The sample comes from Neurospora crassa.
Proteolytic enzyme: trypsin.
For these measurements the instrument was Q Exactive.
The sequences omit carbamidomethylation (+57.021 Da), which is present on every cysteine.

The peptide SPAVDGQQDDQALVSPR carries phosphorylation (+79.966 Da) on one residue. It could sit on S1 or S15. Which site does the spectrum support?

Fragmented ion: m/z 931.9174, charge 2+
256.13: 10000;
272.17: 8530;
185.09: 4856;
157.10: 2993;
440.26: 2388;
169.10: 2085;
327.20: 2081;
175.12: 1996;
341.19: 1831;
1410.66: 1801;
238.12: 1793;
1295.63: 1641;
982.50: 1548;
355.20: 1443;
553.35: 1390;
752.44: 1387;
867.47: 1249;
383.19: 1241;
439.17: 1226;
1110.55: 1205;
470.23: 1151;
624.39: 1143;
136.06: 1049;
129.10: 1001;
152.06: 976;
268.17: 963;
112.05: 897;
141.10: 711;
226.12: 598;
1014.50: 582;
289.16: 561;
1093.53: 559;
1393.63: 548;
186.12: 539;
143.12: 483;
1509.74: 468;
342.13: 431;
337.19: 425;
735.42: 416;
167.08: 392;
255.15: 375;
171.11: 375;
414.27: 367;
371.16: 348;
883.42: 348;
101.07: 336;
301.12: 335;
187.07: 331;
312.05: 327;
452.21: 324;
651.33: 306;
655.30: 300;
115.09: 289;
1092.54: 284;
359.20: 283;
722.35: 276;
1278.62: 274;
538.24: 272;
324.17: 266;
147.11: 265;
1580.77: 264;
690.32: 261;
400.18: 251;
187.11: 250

With the modification at S15, the peptide reads SPAVDGQQDDQALVS(+79.97)PR. When tested against b2 at 185.09, b3 at 256.13 and b4 at 355.20, the placement at S15 holds and the placement at S1 does not.

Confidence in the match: almost certain
Interpreted peaks: imm. Q at 101.07, int PA-CO at 141.10, int AV-CO at 143.12, a2 at 157.10, b2-H2O at 167.08, int PA at 169.10, int AV at 171.11, y1 at 175.12, b2 at 185.09, b3-H2O at 238.12, y2-NH3 at 255.15, b3 at 256.13, int PAV at 268.17, y2 at 272.17, int DGQ at 301.12, a4 at 327.20, b4-H2O at 337.19, y3-H3PO4 at 341.19, b4 at 355.20, int PAVD at 383.19, int VDGQ at 400.18, y3 at 439.17, y4-H3PO4 at 440.26, b5-H2O at 452.21, b5 at 470.23, y4 at 538.24, y5-H3PO4 at 553.35, y6-H3PO4 at 624.39, y5 at 651.33, b7 at 655.30, y6 at 722.35, y7-H3PO4 at 752.44, y8-H3PO4 at 867.47, y9-H3PO4 at 982.50, y10-H3PO4 at 1110.55, y12-H3PO4 at 1295.63, y13-H3PO4 at 1410.66, y14-H3PO4 at 1509.74, y15-H3PO4 at 1580.77